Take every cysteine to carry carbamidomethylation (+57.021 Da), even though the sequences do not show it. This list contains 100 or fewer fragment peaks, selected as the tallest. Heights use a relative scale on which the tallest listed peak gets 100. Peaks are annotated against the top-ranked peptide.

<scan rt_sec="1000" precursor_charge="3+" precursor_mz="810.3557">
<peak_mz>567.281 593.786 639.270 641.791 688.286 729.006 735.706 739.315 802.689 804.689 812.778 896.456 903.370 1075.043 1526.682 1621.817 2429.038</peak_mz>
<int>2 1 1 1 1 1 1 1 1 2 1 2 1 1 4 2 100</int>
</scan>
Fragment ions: y4+ 567.281, y10++ 641.791, y12+ +PF 1526.682, b7+ 903.370, b11++ 688.286, precursor-NH3+++ 804.689, precursor+ 2429.038
Candidate peptides:
  PDFHYQDPFPMEKDDTQYR 60%
  another sequence or form 40%

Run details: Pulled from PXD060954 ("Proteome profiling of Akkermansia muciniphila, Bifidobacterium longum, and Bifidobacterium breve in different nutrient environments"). The material is from Akkermansia muciniphila ATCC BAA-835. Conditions of this sample: strain: ATCC BAA-835; treatment: monoculture; medium: BHI base medium; material: cell pellet; time: 24 h. Peptides were produced with trypsin as the protease. Measured on timsTOF Pro.